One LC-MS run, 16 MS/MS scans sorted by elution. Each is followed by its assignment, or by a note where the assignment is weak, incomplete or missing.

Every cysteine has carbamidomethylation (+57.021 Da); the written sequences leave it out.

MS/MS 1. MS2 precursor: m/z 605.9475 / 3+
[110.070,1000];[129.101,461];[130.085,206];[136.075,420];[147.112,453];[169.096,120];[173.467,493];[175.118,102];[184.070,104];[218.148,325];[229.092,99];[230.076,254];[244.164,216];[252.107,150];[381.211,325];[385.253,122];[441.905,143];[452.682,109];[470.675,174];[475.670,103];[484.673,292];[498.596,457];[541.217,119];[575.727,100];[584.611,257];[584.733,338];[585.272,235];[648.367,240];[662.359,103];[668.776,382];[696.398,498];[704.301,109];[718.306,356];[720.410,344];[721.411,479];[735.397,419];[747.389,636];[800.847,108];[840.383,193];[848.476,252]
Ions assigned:
147.112  y1+ +K
218.148  y2+ +A
381.211  y3+ +Y
648.367  y6+ +PAV
735.397  y7+ +S
848.476  y8+ +L
252.107  b2+ +HN
484.673  b8++
541.217  b9++ +L
584.733  b10++ +S
668.776  b12++ +PA
718.306  b13++ +V
129.101  y1-H2O+
130.085  y1-NH3+
475.670  b8-H2O++
575.727  b10-H2O++
584.611  prec-CH4SO+++
169.096  int. PA
229.092  int. NN
110.070  Imm-H
136.075  Imm-Y
Potential peptides: {"HNNCM[Oxidation]ASHLSPAVYAK": 0.99}

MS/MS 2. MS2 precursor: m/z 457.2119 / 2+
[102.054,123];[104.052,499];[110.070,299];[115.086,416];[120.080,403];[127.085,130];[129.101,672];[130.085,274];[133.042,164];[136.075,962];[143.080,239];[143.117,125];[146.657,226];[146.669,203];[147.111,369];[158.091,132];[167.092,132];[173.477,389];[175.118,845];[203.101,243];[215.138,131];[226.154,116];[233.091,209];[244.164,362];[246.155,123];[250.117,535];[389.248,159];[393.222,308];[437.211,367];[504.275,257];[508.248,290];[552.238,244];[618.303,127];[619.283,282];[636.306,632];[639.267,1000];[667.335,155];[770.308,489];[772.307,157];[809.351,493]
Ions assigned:
175.118  y1+ +R
246.155  y2+ +A
393.222  y3+ +F
508.248  y4+ +D
636.306  y5+ +Q
158.091  y1-NH3+
619.283  y5-NH3+
250.117  a2+
120.080  Imm-F
136.075  Imm-Y
Potential peptides: {"NYQDFAR": 0.99}
Looks chimeric with: AAMSDFDR (2+), giving b2+ 143.080, y3+ 437.211, y4+ 552.238, y5+ 639.267, y6+ 770.308

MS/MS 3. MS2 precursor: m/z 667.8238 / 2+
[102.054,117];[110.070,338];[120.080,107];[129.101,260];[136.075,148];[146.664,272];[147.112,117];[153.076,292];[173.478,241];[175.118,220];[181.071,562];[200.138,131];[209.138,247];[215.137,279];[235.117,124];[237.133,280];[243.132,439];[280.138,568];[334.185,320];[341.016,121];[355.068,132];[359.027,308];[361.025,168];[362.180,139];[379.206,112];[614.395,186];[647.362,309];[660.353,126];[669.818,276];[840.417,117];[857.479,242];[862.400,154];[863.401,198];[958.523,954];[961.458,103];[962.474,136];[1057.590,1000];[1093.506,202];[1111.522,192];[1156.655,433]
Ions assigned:
147.112  y1+ +K
862.400  y7+
961.458  y8+ +V
243.132  b2+ +IE
129.101  y1-H2O+
215.137  a2+
102.054  Imm-E
Potential peptides: {"IEMVDWDGNKK": 0.90}

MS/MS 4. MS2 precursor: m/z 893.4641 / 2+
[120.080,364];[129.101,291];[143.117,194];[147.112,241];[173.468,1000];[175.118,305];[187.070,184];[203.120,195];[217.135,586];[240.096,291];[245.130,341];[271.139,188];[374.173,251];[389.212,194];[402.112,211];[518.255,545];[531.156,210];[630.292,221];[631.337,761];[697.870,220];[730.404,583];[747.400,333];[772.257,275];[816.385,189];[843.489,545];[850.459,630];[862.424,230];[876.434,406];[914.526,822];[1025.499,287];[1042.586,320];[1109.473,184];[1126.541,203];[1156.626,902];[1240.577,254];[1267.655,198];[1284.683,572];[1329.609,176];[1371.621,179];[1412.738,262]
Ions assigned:
175.118  y1+ +R
389.212  y3+ +VD
518.255  y4+ +E
631.337  y5+ +I
730.404  y6+ +V
843.489  y7+ +L
914.526  y8+ +A
1042.586  y9+ +Q
1156.626  y10+ +N
1284.683  y11+ +Q
1412.738  y12+ +Q
245.130  b2+ +ML
374.173  b3+ +E
630.292  b5+ +QQ
1267.655  y11-NH3+
697.870  y12-H2O++
217.135  a2+
Potential peptides: {"MLEQQNQALVIEVDR": 0.99}

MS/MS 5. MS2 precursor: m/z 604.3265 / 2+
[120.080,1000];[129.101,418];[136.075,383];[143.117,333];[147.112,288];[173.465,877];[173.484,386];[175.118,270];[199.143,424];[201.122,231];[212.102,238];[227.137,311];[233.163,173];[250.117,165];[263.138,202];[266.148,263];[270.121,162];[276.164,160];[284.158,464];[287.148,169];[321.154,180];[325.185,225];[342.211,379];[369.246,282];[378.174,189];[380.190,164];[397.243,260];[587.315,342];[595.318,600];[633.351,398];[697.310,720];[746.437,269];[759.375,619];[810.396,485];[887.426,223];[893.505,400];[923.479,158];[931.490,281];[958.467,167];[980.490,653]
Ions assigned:
147.112  y1+ +K
633.351  y6+
746.437  y7+ +I
893.505  y8+ +F
129.101  y1-H2O+
287.148  a2+
595.318  prec-H2O++
120.080  Imm-F
Potential peptides: {"QWFINTASLK": 0.90}

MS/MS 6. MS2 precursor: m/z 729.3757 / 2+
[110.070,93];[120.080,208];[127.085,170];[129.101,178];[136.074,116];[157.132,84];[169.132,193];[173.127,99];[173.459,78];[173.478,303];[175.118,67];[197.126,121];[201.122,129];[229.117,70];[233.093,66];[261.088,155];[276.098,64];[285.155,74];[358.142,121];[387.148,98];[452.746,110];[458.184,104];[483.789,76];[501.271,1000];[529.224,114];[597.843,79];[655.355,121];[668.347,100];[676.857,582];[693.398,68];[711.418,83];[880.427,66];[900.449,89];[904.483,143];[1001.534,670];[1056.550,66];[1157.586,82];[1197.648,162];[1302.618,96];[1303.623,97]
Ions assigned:
175.118  y1+ +R
904.483  y8+
452.746  y8++
1001.534  y9+ +P
501.271  y9++
1197.648  y11+ +PV
261.088  b2+ +ME
358.142  b3+ +P
233.093  a2+
169.132  int. PV-CO
197.126  int. PV
120.080  Imm-F
Potential peptides: {"MEPVPPEFIGSVR": 0.90}

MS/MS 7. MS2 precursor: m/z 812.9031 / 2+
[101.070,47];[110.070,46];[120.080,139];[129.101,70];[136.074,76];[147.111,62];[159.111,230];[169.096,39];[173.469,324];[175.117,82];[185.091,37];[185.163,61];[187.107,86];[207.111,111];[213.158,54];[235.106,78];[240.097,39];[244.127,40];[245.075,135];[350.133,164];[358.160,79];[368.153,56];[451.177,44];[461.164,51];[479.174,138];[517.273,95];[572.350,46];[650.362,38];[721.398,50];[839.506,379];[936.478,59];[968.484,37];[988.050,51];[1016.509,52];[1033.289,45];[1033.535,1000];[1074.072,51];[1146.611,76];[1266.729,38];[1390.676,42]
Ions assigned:
175.117  y1+ +R
650.362  y5+
721.398  y6+ +A
936.478  y8+ +SQ
1033.535  y9+ +P
517.273  y9++
1146.611  y10+ +L
1390.676  y12+ +DE
235.106  b2+ +SF
350.133  b3+ +D
479.174  b4+ +E
1016.509  y9-NH3+
461.164  b4-H2O+
207.111  a2+
451.177  a4+
185.091  int. PS
245.075  int. DE
358.160  int. DEL
101.070  Imm-Q
120.080  Imm-F
136.074  Imm-Y
Potential peptides: {"SFDELPSQAQAYIR": 0.99}

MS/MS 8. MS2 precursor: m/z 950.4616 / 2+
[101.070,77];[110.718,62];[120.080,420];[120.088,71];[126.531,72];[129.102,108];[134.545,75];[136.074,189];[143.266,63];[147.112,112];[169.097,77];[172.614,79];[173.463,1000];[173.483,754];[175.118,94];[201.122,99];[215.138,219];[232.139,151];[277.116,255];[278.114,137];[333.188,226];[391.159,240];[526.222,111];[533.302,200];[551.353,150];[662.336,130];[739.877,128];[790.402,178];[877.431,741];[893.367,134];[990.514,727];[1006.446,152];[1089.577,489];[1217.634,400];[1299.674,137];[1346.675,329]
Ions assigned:
175.118  y1+ +R
232.139  y2+ +G
333.188  y3+ +T
533.302  y5+ +SL
662.336  y6+ +E
790.402  y7+ +Q
877.431  y8+ +S
990.514  y9+ +L
1089.577  y10+ +V
1217.634  y11+ +Q
1346.675  y12+ +E
277.116  b2+ +FE
391.159  b3+ +N
893.367  b7-NH3+
1006.446  b8-NH3+
201.122  int. LS
215.138  int. LT
101.070  Imm-Q
120.080  Imm-F
136.074  Imm-Y
Potential peptides: {"FENYEQVLSQESLTGR": 0.99}

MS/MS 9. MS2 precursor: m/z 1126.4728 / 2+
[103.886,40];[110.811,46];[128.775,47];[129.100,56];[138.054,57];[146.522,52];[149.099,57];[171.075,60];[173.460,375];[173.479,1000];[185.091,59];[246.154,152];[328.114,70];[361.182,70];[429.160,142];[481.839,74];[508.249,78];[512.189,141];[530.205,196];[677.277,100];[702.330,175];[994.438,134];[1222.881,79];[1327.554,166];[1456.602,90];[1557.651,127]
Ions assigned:
246.154  y2+ +AR
361.182  y3+ +D
508.249  y4+ +F
702.330  y6+ +GH
994.438  y8+ +YE
1327.554  y11+ +GEF
1456.602  y12+ +E
1557.651  y13+ +T
328.114  b3-H2O+
429.160  b4-H2O+
530.205  b5-H2O+
677.277  b6-H2O+
Potential peptides: {"[Acetyl]-SESTTFTEGEFYEGHFDAR": 0.90}

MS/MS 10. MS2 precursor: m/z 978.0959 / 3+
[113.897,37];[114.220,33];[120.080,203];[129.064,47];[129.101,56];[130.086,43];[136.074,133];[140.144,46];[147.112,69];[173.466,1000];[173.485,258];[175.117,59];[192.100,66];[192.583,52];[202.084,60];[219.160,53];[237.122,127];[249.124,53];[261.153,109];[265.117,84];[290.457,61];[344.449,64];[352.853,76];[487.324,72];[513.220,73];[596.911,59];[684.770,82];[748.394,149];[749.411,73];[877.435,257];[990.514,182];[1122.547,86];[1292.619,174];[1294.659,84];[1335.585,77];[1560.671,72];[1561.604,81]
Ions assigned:
147.112  y1+ +K
261.153  y2+ +N
487.324  y4+ +LL
748.394  y6+ +TC
877.435  y7+ +E
990.514  y8+ +I
1292.619  y11+ +GNM
265.117  b2+ +YT
129.101  y1-H2O+
130.086  y1-NH3+
237.122  a2+
120.080  Imm-F
136.074  Imm-Y
Potential peptides: {"YTFTCQHGENECLGNMIETCLLNK": 0.90}

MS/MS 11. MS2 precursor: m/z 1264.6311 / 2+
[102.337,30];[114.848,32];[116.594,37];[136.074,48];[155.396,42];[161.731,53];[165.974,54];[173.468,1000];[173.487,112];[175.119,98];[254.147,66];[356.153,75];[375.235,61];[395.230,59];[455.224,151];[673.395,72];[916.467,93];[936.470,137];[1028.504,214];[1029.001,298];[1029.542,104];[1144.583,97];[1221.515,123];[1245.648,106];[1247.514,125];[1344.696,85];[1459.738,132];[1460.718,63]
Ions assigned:
175.119  y1+ +R
375.235  y3+ +TV
673.395  y6+ +NAL
916.467  y8+ +QD
1144.583  y10+ +DI
1245.648  y11+ +T
1344.696  y12+ +V
1459.738  y13+ +D
936.470  y17++
1028.504  y19++ +PS
356.153  b5-H2O+
455.224  b6-H2O+
1029.001  y19++ isotope
Potential peptides: {"TAGGSVPSPSDLDVTDIQDNALTVR": 0.90}

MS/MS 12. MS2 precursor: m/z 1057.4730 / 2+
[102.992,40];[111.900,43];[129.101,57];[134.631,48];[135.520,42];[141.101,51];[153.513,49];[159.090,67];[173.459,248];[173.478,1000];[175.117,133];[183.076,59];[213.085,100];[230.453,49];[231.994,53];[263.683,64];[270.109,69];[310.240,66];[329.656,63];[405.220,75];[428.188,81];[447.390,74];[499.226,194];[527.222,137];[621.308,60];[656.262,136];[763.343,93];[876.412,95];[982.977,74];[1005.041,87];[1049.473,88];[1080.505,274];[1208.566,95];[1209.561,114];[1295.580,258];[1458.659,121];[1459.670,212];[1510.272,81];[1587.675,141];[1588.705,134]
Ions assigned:
175.117  y1+ +R
405.220  y3+ +MV
763.343  y6+ +NED
876.412  y7+ +I
1080.505  y9+ +GF
1208.566  y10+ +Q
1295.580  y11+ +S
1458.659  y12+ +Y
1587.675  y13+ +E
527.222  b5+
656.262  b6+ +E
141.101  a2+
499.226  a5+
270.109  int. PDG
159.090  Imm-W
1209.561  y10+ isotope
1459.670  y12+ isotope
Potential peptides: {"APDGWEYSQGFINEDMVR": 0.90}

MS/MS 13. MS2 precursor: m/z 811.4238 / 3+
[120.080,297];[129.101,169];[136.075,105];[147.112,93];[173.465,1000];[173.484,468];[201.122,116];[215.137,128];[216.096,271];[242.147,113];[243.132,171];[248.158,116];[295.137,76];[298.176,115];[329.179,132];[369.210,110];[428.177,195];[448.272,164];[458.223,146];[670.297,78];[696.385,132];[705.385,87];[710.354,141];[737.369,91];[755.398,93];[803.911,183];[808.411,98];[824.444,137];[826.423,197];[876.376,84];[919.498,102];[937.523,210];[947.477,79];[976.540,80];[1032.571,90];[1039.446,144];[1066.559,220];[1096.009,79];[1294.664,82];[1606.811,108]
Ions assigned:
147.112  y1+ +K
248.158  y2+ +T
448.272  y4+ +SI
298.176  y5++ +F
696.385  y6+ +T
824.444  y7+ +Q
937.523  y8+ +L
1066.559  y9+ +E
1294.664  y11+ +DI
1606.811  y15+
803.911  y15++
216.096  b2+ +SQ
329.179  b3+ +L
458.223  b4+ +E
826.423  b8+
129.101  y1-H2O+
737.369  b7-H2O+
808.411  b8-H2O+
201.122  int. TV
215.137  int. IT
242.147  int. QL
243.132  int. LE
369.210  int. PTVA
428.177  int. PGSAD
120.080  Imm-F
Potential peptides: {"SQLEPTVAPGSADIELQTFSITK": 0.99}

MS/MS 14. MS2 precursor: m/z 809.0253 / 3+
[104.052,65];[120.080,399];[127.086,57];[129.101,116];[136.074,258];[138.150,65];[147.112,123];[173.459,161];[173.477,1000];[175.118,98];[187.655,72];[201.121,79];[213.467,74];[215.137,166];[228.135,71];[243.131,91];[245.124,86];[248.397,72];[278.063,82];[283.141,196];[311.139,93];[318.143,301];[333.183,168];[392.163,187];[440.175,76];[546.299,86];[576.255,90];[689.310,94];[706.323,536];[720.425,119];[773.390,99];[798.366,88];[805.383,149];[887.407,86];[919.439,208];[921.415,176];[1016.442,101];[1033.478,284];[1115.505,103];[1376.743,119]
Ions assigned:
175.118  y1+ +R
333.183  y3+ +AS
546.299  y5+ +NV
706.323  y6+ +C
805.383  y7+ +V
919.439  y8+ +N
1033.478  y9+ +N
245.124  y2-NH3+
689.310  y6-NH3+
1016.442  y9-NH3+
318.143  b3-H2O+
392.163  int. PFM[Oxidation]
104.052  Imm-M
120.080  Imm-F
Potential peptides: {"FSTMPFM[Oxidation]FCNINNVCNVASR": 0.55, "FSTM[Oxidation]PFMFCNINNVCNVASR": 0.35}

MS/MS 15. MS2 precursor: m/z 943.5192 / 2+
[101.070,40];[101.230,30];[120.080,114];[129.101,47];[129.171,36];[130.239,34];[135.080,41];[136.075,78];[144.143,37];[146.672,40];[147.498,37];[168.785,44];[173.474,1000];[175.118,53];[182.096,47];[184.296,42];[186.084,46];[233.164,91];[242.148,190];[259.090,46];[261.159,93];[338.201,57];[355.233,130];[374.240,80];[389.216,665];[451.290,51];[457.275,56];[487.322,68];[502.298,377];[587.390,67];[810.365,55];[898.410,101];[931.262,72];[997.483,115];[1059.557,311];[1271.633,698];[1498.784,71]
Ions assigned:
374.240  y3+ +VQK
487.322  y4+ +L
1059.557  y10+
1271.633  y12+ +PD
261.159  b2+ +FI
389.216  b3+ +Q
502.298  b4+ +L
129.101  y1-H2O+
233.164  a2+
242.148  int. IQ
355.233  int. IQL
101.070  Imm-Q
120.080  Imm-F
Potential peptides: {"FIQLLPDPSSDSVLVQK": 0.90}

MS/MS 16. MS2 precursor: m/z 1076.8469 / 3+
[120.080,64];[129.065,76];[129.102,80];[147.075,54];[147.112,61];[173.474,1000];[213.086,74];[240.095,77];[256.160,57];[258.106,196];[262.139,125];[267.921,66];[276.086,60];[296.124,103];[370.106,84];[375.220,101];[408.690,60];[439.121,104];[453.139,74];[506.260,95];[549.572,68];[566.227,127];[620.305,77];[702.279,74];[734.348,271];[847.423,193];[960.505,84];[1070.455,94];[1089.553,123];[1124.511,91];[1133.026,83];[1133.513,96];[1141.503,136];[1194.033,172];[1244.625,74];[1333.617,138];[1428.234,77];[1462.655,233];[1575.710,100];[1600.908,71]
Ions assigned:
147.112  y1+ +K
262.139  y2+ +D
375.220  y3+ +L
506.260  y4+ +M
620.305  y5+ +N
734.348  y6+ +N
847.423  y7+ +L
960.505  y8+ +I
1089.553  y9+ +E
1333.617  y11+ +DE
1462.655  y12+ +E
258.106  b2+ +EQ
702.279  b6+
1070.455  b10+
1141.503  b11+ +A
129.102  y1-H2O+
240.095  b2-H2O+
1124.511  b11-NH3+
213.086  int. PD
Potential peptides: {"EQPDTMGPLTAEQLAAIEDEEILNNMLDK": 0.99}

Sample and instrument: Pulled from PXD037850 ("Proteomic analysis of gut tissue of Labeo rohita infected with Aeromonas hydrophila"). The sample was taken from Labeo rohita. SDS lysis, FASP trypsin digestion, C18 tip cleanup; 1 ug peptides on Easy-nLC 1200 with Orbitrap Fusion, 120 min gradient, DDA, label-free quantification. The sample: material: intestine tissue; treatment: vehicle (PBS injection); time: 48 hours post infection. Cleaved with trypsin. Data were collected with HCD fragmentation on Orbitrap Fusion.